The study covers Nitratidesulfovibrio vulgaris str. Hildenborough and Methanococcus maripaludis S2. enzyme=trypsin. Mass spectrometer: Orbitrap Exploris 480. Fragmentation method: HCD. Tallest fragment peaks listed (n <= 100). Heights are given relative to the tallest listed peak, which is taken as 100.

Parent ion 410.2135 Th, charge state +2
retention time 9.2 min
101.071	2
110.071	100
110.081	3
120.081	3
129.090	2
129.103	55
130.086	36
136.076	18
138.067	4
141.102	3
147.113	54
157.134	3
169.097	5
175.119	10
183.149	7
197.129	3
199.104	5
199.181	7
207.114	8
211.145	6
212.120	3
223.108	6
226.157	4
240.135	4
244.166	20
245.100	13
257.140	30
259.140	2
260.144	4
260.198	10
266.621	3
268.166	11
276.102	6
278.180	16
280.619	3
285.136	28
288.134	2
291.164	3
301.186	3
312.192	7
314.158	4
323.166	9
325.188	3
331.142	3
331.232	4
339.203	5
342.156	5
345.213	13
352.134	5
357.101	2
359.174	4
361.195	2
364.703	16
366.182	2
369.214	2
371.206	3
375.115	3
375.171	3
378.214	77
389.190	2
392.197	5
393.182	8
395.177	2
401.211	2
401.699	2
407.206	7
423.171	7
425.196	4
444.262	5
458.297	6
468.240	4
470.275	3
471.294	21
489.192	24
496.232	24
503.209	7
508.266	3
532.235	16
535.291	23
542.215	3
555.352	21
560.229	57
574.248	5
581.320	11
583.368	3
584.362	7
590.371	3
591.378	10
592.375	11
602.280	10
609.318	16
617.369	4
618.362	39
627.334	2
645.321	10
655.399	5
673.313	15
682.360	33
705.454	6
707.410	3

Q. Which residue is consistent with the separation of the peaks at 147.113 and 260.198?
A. The step is 113.085; leucine or isoleucine (L/I) has residue mass 113.084 and matches it.

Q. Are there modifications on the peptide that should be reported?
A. Affirmative: oxidation on M4.

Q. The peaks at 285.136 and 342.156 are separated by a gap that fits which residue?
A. Gap of 57.020 observed, consistent with residue mass 57.021 for glycine (G).

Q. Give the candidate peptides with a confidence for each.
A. HFGM(ox)AIK
Confidence: 0.99
Other possibilities: n/a

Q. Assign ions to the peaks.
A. 110.07 (Imm-H) | 120.08 (Imm-F) | 129.10 (y1-H2O) | 130.09 (y1-NH3) | 147.11 (y1) | 245.10 (b4^2+) | 257.14 (a2) | 260.20 (y2) | 276.10 (internal-GM(ox)A) | 280.62 (b5^2+) | 285.14 (b2) | 314.16 (a3) | 331.23 (y3) | 342.16 (b3) | 352.13 (internal-FGM(ox)) | 378.21 (prec-CH4SO^2+) | 401.21 (prec-H2O^2+) | 401.70 (prec-NH3^2+) | 423.17 (internal-FGM(ox)A) | 425.20 (b4-CH4SO) | 471.29 (y5-CH4SO) | 489.19 (b4) | 496.23 (b5-CH4SO) | 532.24 (a5) | 535.29 (y5) | 542.22 (b5-H2O) | 560.23 (b5) | 609.32 (b6-CH4SO) | 618.36 (y6-CH4SO) | 645.32 (a6) | 673.31 (b6) | 682.36 (y6)

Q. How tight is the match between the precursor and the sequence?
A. Computed m/z 410.2127, giving +1.9 ppm error.

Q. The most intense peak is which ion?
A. Peak at m/z 110.071, assigned Imm-H: the immonium ion of histidine.

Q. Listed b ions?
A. b2, b3, b4, b5 and b6.

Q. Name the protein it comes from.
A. 3-dehydroquinate synthase (aroB', Q6M1B0, Methanococcus maripaludis), residues 349 to 355.